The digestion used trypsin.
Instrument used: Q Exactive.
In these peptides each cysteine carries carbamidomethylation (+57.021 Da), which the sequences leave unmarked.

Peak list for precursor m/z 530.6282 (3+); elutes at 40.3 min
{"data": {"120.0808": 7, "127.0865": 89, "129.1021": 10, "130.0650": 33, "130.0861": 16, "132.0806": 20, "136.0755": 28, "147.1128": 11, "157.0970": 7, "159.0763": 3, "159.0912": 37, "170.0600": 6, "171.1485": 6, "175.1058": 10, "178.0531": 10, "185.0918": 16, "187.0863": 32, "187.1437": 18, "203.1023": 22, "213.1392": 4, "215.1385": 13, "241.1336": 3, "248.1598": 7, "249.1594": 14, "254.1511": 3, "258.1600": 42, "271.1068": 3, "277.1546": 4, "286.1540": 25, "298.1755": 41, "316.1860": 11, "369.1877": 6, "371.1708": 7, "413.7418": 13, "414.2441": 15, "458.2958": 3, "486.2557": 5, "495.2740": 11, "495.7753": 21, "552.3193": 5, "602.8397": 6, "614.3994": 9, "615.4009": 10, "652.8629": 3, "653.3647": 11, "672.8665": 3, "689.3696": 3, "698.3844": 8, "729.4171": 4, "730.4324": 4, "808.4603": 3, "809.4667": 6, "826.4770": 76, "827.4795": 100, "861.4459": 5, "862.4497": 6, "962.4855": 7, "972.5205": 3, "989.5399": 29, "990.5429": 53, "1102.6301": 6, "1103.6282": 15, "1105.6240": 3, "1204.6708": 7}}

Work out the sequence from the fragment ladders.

The precursor appears at m/z 530.6282 with charge 3+; its neutral mass is 1588.863 Da.

The y ladder begins at 19.018 (water plus a proton) and is read from the C-terminus:
y1 147.1128: +128.0950 = K
y2 248.1598: +101.0470 = T
y4 458.2958: +210.1360 = a gap that fits L/I + P (order open)
y5 614.3994: +156.1036 = R
y6 729.4171: +115.0177 = D
y7 826.4770: +97.0599 = P
y8 989.5399: +163.0629 = Y
y9 1102.6301: +113.0902 = L/I
From the last y ion up to MH+: 487.24 = residues left unassigned

The b series is read from the N-terminus and starts from a proton (1.007):
b2 286.1540: +285.1467 = a gap that fits E + R, or V + W (order open)
b(n) 861.4459: +575.2919 = residues left unassigned

b 286.1540 plus y 1102.6301 differs from the neutral mass plus two protons by 202.09 = a gap that fits A + M, or T + T (order open)

That gives <gap 285.1467><gap 202.09>LYPDR<gap 210.1360>TK; these steps do not settle the rest. L = Leu or Ile.

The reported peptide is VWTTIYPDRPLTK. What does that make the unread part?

VW accounts for the 285.1467 gap (calc. 285.148).
TT accounts for the 202.09 gap (calc. 202.095).
PL accounts for the 210.1360 gap (calc. 210.137).
The whole peptide comes to 1588.861 Da, against 1588.863 measured.

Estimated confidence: 0.98
Fragment matches:
m/z 826.4770: y(7)
m/z 258.1600: a(2)
m/z 298.1755: internal TTI-H2O
m/z 159.0912: immonium W
m/z 989.5399: y(8)
m/z 136.0755: immonium Y
m/z 286.1540: b(2)
m/z 130.0861: y(1)-NH3
m/z 413.7418: y(7)++
m/z 316.1860: internal TTI
m/z 495.2740: y(8)++
m/z 147.1128: y(1)
m/z 129.1021: y(1)-H2O
m/z 614.3994: y(5)
m/z 248.1598: y(2)
m/z 369.1877: b(3)-H2O
m/z 1102.6301: y(9)
m/z 861.4459: b(7)
m/z 729.4171: y(6)
m/z 808.4603: y(7)-H2O
m/z 458.2958: y(4)
m/z 972.5205: y(8)-NH3
m/z 652.8629: y(11)++